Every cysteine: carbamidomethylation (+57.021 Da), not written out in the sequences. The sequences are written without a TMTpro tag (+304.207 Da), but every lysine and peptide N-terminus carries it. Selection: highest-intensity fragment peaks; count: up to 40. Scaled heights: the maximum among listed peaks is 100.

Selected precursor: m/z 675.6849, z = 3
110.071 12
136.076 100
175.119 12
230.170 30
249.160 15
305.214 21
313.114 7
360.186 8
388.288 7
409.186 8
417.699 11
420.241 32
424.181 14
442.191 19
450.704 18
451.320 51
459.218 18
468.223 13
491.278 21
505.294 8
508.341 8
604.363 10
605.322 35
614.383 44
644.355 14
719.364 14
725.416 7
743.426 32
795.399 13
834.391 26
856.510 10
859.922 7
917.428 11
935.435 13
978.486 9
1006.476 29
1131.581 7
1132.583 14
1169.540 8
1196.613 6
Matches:
#1 DANNDTAYIEYK (prob. 0.99)
Mods: only the fixed ones | Matched intensity: 62% | Bond coverage: 11 of 11 | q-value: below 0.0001 | Protein match: Disco-interacting protein 2 homolog C (DIP2C, Q9Y2E4) | Protein positions: 489-500 | Observed mass: 2024.033 Da | Order not shown by the fragments: none
Explained peaks: immonium Y (136.08) | cleaved tag (305.21) | b1 (420.24) | y1 (451.32) | b2 (491.28) | b3 (605.32) | y2 (614.38) | b4 (719.36) | y3-H2O (725.42) | y3 (743.43) | b5 (834.39) | y4 (856.51) | b6-H2O (917.43) | b6 (935.44) | a7 (978.49) | b7 (1006.48) | b8 (1169.54)

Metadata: Species of origin: Homo sapiens. The proteins underwent trypsin digestion. Spectra were recorded on Orbitrap Exploris 480 using HCD fragmentation.